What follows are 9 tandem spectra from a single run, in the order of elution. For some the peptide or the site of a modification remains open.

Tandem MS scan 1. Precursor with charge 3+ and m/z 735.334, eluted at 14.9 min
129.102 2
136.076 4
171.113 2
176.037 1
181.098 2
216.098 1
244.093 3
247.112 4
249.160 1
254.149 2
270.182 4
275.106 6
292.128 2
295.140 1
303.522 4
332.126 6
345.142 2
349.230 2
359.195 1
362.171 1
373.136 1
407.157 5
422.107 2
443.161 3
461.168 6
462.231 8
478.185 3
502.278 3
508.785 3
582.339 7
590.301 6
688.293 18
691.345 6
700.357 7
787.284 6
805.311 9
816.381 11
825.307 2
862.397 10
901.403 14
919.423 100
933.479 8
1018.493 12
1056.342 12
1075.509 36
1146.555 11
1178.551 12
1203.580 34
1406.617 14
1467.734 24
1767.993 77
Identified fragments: 462.231 y5, 590.301 y6, 862.397 y9, 919.423 y10, 1018.493 y11, 1075.509 y12, 1146.555 y13, 1203.580 y14, 700.357 y16 2+, 176.037 b1, 275.106 b2, 332.126 b3, 461.168 b4, 805.311 b7, 129.102 y1-H2O, 901.403 y10-H2O, 691.345 y16-H2O 2+, 443.161 b4-H2O, 787.284 b7-H2O, 247.112 a2, 216.098 internal SQ, 254.149 internal PVG, 345.142 internal ESQ
Putative peptide: (fo)-M(ox)VGESQEPVGAGVGGSQQGGSNK (90%)

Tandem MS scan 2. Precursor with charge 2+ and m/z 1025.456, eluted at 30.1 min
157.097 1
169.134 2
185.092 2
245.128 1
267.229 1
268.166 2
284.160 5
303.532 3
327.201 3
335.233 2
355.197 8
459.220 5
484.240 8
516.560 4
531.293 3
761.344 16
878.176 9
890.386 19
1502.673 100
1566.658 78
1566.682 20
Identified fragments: 459.220 y5, 761.344 y8, 890.386 y9, 1566.682 y15, 185.092 b2, 284.160 b3, 355.197 b4, 484.240 b5, 1502.673 y15-CH4SO, 157.097 a2, 327.201 a4, 268.166 internal PVA
Putative peptide: SPVAEPFAM(ox)DVESQSSD(-h2o)GAK (30%); alternatively SPVAEPFAM(ox)DVESQSS(-h2o)DGAK (10%); alternatively anything else (60%)

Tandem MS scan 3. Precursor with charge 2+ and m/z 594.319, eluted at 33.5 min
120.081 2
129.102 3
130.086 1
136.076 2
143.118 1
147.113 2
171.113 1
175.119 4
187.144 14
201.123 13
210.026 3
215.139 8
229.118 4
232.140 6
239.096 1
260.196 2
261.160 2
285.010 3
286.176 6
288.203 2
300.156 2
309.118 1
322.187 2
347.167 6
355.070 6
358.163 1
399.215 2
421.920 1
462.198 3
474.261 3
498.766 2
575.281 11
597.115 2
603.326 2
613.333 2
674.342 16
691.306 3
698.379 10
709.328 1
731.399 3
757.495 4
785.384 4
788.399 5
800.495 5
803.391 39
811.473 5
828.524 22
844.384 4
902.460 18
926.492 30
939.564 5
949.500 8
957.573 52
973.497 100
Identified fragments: 175.119 y1, 232.140 y2, 347.167 y3, 462.198 y4, 575.281 y5, 674.342 y6, 803.391 y7, 902.460 y8, 973.497 y9, 215.139 b2, 286.176 b3, 785.384 y7-H2O, 187.144 a2, 143.118 internal AV-CO, 171.113 internal AV, 201.123 internal VE-CO, 229.118 internal VE, 300.156 internal AVE
Putative peptide: TIAVEVLDN(deam)GR (99%)

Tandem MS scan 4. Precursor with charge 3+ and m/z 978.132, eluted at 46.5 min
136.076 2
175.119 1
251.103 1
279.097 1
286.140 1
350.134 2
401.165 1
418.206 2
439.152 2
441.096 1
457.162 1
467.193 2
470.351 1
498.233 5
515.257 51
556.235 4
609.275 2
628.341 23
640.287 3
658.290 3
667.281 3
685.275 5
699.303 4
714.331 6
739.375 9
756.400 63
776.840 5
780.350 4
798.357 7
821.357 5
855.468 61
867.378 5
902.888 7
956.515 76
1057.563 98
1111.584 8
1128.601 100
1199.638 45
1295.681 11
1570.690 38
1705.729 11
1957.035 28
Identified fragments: 175.119 y1, 418.206 y4, 515.257 y5, 628.341 y6, 756.400 y7, 855.468 y8, 956.515 y9, 1057.563 y10, 1128.601 y11, 1199.638 y12, 556.235 b7, 685.275 b8, 798.357 b9, 1570.690 b16, 867.378 b17 2+, 902.888 b18 2+, 498.233 y5-NH3, 467.193 b6-H2O, 780.350 b9-H2O, 776.840 b16-H2O 2+, 251.103 internal DY-CO, 279.097 internal DY, 286.140 internal DGI, 350.134 internal DYA, 401.165 internal DDGI, 136.076 immonium Y
Putative peptide: VGSD(-h2o)GSAELKEDDGIDYAATTVQLPGGER (50%); alternatively VGS(-h2o)DGSAELKEDDGIDYAATTVQLPGGER (15%); alternatively VGSDGS(-h2o)AELKEDDGIDYAATTVQLPGGER (15%); alternatively anything else (20%)

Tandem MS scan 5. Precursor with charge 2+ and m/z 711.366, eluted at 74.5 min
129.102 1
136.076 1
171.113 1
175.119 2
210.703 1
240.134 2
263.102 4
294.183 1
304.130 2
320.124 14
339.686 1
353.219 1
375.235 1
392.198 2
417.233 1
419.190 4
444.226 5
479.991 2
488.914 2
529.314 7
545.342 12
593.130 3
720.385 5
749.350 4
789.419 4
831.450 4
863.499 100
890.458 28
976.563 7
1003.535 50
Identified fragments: 175.119 y1, 375.235 y3, 545.342 y5, 789.419 y7, 890.458 y8, 1003.535 y9, 263.102 b2, 320.124 b3, 419.190 b4, 171.113 internal GI, 136.076 immonium Y
Putative peptide: (fo)-AYGVLTEDGISLR (85%); alternatively anything else (15%)

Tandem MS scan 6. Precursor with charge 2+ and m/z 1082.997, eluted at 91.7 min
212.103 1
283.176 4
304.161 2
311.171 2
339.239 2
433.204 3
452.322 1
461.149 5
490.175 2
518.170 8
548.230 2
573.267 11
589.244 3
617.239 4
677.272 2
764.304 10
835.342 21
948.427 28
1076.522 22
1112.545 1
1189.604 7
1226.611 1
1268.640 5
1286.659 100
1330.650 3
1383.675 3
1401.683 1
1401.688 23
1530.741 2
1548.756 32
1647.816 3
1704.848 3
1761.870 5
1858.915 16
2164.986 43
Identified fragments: 304.161 y2, 433.204 y3, 548.230 y4, 677.272 y5, 835.342 y7, 948.427 y8, 1076.522 y9, 1189.604 y10, 1286.659 y11, 1401.683 y12, 1548.756 y13, 1647.816 y14, 1704.848 y15, 1761.870 y16, 1858.915 y17, 461.149 b4, 518.170 b5, 617.239 b6, 764.304 b7, 1330.650 b12, 1401.688 b13, 1268.640 y11-H2O, 1530.741 y13-H2O, 1383.675 b13-H2O, 490.175 a5, 589.244 a6, 2164.986 p, 212.103 internal PGG, 311.171 internal PGGV, 339.239 internal PLK, 452.322 internal PLKL, 573.267 internal PGGVFD
Putative peptide: C(pyrocam)YPGGVFDPLKLASEDEER (75%); alternatively anything else (25%)

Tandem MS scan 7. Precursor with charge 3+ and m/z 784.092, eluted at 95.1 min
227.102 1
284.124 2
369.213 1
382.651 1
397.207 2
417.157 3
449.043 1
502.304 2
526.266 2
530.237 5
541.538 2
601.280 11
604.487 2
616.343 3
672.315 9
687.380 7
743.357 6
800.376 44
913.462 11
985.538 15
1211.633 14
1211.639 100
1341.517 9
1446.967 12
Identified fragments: 502.304 y5, 616.343 y6, 687.380 y7, 985.538 y10, 1211.639 y12, 417.157 b3, 530.237 b4, 601.280 b5, 672.315 b6, 743.357 b7, 800.376 b8, 913.462 b9, 227.102 internal PE, 284.124 internal PEG, 397.207 internal IPEG
Putative peptide: (fo)-WAMLAAAGILIPEGLQANGANIK (90%)

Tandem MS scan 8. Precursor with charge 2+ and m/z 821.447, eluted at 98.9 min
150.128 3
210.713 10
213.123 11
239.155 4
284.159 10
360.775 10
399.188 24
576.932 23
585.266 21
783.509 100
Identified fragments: 783.509 y7, 213.123 b2, 284.159 b3, 399.188 b4
Putative peptide: (fo)-LAADVM(ox)DVPTLIIAR (40%); alternatively anything else (60%)

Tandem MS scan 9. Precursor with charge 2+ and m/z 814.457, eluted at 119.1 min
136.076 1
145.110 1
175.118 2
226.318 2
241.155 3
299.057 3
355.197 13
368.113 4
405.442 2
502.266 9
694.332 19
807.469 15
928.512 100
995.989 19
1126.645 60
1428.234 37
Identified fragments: 175.118 y1, 928.512 y8, 1126.645 y10, 241.155 b2, 355.197 b3, 502.266 b4
Putative peptide: (fo)-VLNFVVPDSLLVER (40%); alternatively anything else (60%)

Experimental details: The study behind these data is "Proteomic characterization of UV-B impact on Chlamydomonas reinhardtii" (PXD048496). Organism(s): Chlamydomonas reinhardtii. Proteins were subjected to digestion with trypsin. Mass spectrometer: Q Exactive HF.